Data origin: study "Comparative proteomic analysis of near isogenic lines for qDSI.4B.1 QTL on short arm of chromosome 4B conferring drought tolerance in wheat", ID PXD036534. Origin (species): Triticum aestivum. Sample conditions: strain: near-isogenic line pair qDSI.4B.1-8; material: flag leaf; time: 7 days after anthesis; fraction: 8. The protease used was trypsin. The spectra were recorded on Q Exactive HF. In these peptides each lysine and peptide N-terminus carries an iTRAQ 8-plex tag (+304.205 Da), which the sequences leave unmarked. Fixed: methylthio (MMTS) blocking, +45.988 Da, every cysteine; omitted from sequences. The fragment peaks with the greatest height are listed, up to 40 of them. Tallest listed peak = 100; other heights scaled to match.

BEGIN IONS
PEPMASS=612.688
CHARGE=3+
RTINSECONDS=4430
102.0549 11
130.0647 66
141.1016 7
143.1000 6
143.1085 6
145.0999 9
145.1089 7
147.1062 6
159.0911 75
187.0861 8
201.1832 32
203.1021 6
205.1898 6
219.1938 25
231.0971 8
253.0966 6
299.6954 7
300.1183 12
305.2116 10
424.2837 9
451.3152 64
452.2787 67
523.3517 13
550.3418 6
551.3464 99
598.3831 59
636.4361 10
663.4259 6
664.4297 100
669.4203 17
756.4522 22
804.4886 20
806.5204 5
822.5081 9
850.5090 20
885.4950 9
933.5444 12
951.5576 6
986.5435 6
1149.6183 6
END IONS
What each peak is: 451.3152 y1 +K | 598.3831 y2 +F | 299.6954 y2^2+ | 669.4203 y3 +A | 756.4522 y4 +S | 885.4950 y5 +E | 986.5435 y6 +T | 452.2787 b1 +F | 551.3464 b2 +V | 664.4297 b3 +I | 850.5090 b4 +W | 951.5576 b5 +T | 933.5444 b5-H2O | 1149.6183 b7-H2O | 424.2837 a1 | 523.3517 a2 | 636.4361 a3 | 822.5081 a4 | 203.1021 internal TE-CO | 231.0971 internal TE | 102.0549 imm. E | 159.0911 imm. W | 305.2116 cleaved tag
Interpretation: FVIWTESAFK
Certainty: high
Other possibilities: none in contention
Intensity explained: 73% | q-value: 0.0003 | Order not shown by the fragments: none